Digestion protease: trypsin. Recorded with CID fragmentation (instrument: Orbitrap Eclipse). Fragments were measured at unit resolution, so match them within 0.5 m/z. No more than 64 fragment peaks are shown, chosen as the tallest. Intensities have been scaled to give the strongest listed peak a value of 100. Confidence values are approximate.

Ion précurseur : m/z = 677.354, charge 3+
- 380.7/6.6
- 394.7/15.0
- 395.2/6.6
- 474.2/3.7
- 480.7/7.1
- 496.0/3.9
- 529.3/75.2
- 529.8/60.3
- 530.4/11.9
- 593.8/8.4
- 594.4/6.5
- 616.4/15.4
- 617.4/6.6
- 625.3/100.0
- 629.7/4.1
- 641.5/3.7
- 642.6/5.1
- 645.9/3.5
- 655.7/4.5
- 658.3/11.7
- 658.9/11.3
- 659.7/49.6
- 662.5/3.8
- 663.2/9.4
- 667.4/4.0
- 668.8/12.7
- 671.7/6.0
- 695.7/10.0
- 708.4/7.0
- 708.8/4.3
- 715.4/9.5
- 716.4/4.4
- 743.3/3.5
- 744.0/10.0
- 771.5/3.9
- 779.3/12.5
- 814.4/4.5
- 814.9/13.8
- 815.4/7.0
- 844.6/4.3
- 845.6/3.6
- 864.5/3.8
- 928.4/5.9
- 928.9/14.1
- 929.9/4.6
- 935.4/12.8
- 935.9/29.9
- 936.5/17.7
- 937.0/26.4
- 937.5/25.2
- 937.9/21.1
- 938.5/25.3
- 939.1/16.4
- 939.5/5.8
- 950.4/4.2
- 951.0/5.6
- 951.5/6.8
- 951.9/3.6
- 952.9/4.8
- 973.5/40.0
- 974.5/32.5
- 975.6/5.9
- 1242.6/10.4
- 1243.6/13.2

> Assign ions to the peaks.
474.2	y4
616.4	y6
715.4	y7
844.6	y8
973.5	y9
1242.6	y12
394.7	b4^2
529.3	b7^2
593.8	b8^2
658.3	b9^2
743.3	b11^2
779.3	b12^2
814.9	b13^2
928.9	b15^2
771.5	b4-17
617.4	y6 13C
716.4	y7 13C

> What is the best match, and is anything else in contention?
1) (+304.21)-RPTEPGDEEVAAAVER | 0.99

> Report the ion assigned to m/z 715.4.
m/z 715.4 is identified as y7, representing the last 7 residues (VAAAVER), charge 1+.

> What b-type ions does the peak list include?
b4, b7, b8, b9, b11, b12, b13 and b15.

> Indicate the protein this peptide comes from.
Uncharacterized protein (KY5_6286, A0A291QIJ6), residues 31 to 46.